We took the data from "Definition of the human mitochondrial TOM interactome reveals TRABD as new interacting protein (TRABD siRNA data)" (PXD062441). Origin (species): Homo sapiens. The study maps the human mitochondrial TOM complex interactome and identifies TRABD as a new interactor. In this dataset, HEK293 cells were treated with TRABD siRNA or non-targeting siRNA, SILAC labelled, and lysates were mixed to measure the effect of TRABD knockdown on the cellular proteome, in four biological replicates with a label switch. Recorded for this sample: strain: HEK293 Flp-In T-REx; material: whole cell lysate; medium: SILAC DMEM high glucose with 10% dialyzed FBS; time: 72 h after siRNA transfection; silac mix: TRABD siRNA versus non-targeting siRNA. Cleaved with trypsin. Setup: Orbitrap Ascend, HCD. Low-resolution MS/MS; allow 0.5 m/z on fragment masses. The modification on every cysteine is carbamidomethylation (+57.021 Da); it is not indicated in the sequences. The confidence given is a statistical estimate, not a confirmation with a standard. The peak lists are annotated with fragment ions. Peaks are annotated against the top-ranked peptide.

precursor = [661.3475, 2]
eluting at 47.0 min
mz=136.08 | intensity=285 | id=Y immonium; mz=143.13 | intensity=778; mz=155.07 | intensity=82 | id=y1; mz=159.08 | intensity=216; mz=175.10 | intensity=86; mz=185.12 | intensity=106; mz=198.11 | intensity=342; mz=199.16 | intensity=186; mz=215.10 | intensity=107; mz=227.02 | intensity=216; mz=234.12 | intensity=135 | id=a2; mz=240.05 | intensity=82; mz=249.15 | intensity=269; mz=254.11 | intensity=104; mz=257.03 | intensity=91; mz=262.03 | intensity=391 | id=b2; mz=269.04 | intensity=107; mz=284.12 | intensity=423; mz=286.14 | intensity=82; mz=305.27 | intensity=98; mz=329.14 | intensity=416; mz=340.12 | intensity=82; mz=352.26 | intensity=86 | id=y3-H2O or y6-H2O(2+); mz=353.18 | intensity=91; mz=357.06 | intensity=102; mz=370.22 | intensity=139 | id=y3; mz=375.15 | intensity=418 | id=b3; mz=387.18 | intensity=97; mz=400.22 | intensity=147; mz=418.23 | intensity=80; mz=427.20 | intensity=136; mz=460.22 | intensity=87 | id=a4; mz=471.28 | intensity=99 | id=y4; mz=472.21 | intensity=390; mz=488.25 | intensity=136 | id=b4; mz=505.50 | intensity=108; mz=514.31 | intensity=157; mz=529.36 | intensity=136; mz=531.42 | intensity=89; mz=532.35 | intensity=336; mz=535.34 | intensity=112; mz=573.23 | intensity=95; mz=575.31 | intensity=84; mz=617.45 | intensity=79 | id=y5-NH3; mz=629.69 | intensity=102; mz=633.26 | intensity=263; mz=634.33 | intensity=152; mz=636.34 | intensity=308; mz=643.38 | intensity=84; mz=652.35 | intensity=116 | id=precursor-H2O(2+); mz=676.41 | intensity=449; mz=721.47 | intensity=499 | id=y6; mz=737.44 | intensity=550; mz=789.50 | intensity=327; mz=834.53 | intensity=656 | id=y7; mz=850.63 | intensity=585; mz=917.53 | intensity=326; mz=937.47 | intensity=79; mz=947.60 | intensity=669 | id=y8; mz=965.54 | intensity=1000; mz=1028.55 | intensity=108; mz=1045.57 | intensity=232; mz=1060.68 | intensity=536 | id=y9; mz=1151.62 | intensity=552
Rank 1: TCLLISYTTNK(+8.01), 0.99
Modified residues: a heavy SILAC label on K11
Monoisotopic mass: 1320.6839 Da
Error: -2.6 ppm
Intensity explained: 29%
Bonds covered: 7 of 10
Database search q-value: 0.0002
Precursor neutral mass: 1320.680 Da
Order taken from the database: T1-C2, S6-Y7, T9-N10